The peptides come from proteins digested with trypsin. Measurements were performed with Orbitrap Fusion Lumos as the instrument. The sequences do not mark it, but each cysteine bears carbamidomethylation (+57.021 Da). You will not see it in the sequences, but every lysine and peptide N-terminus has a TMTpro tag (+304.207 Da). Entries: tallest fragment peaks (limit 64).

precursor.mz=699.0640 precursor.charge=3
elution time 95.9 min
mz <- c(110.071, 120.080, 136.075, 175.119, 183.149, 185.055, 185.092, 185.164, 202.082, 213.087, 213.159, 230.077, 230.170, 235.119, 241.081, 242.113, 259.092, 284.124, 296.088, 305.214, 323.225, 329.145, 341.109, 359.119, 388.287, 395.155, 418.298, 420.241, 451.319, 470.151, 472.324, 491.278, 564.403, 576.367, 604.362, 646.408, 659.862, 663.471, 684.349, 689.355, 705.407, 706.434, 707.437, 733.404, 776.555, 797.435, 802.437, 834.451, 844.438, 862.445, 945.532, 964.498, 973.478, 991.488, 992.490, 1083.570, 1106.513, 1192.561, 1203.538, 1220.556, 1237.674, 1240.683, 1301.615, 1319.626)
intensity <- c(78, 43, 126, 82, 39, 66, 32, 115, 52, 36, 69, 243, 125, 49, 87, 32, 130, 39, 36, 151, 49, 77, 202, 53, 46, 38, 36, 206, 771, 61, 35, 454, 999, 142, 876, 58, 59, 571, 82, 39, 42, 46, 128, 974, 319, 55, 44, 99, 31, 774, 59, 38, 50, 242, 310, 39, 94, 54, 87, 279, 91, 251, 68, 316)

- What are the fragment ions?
  451.319 → y1 +K
564.403 → y2 +L
663.471 → y3 +V
776.555 → y4 +L
420.241 → b1 +D
491.278 → b2 +A
604.362 → b3 +L
733.404 → b4 +E
862.445 → b5 +E
991.488 → b6 +E
1106.513 → b7 +D
1220.556 → b8 +N
1319.626 → b9 +V
844.438 → b5-H2O
973.478 → b6-H2O
1203.538 → b8-NH3
1301.615 → b9-H2O
576.367 → a3
705.407 → a4
834.451 → a5
1192.561 → a8
185.164 → int. VL-CO
202.082 → int. DN-CO
213.159 → int. VL
230.077 → int. DN
241.081 → int. EE-H2O
259.092 → int. EE
329.145 → int. DNV
341.109 → int. EDN-H2O
359.119 → int. EDN
305.214 → cleaved tag

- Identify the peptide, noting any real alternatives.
  1. DALEEEDNVLVLK	99%

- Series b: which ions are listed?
  b1, b2, b3, b4, b5, b6, b7, b8 and b9.

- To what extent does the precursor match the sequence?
  From the calculated m/z, 699.0641, an error of -0.2 ppm follows.

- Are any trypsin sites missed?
  None.